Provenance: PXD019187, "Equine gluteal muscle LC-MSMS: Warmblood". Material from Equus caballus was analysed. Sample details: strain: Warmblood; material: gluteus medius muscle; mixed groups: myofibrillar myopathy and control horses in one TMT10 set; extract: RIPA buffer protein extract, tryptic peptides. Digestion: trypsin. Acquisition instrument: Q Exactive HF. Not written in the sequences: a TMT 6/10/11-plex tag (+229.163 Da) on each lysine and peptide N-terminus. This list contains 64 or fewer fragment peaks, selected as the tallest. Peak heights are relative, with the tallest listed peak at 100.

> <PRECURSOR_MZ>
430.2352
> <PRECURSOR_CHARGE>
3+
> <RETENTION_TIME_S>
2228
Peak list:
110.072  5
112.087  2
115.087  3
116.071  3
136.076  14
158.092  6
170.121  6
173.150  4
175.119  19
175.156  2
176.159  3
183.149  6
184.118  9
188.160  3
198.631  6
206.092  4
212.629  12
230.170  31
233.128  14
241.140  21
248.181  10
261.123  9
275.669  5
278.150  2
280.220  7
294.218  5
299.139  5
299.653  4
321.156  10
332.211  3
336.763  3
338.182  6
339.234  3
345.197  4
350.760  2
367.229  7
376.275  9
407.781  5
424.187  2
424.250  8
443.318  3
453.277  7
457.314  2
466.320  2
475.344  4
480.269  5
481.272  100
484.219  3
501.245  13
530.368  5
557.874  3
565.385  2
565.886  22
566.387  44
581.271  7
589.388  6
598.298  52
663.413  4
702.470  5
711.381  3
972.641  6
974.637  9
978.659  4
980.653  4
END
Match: HGGPLPYYR [99%]
Modified residues: only the fixed ones | Chemical formula: C58[13C]4H90N15[15N]O14 | Calculated mass: 1287.6927 Da | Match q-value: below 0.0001 | Observed mass: 1287.684 Da
Peaks accounted for:
H immonium	110.07
R-17 immonium	112.09
Y immonium	136.08
y1-17	158.09
y1	175.12
b1^2	184.12
b2^2	212.63
cleaved tag	230.17
int(PY-28)	233.13
b3^2	241.14
int(PY)	261.12
y4^2	299.65
y2-17	321.16
y2	338.18
a1	339.23
b1	367.23
int(PYY)	424.19
b2	424.25
a3	453.28
b3	481.27
y3-17	484.22
y3	501.25
y4-17	581.27
y4	598.30
y5	711.38